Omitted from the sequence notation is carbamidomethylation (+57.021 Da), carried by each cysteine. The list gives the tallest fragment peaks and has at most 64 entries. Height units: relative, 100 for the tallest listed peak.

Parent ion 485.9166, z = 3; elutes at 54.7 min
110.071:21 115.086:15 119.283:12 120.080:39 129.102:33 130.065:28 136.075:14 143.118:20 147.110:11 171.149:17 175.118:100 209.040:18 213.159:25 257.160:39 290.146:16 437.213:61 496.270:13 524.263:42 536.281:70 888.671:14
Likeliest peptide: AMLHAPEAVVFDR
Conf.: 0.90
PTMs: none; Molecular formula: C65H102N18O18S; Precursor error: -4.1 ppm; Intensity explained: 60%; Bond coverage: 5 of 12; Protein match: Teneurin NHL domain-containing protein (NITMOv2_3618, A0A0K2GGC8); Residues: 305-317; Measured neutral mass: 1454.728 Da; Stretches of unproven order: A1-A5, P6-V9
Annotation: 175.118 = y1; 290.146 = y2; 437.213 = y3; 536.281 = y4; 524.263 = b5; 496.270 = a5; 110.071 = immonium H; 120.080 = immonium F

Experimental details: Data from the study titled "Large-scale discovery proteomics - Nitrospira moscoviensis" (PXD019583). Derived from Nitrospira moscoviensis. Digestion enzyme: trypsin. Data were collected on Q Exactive.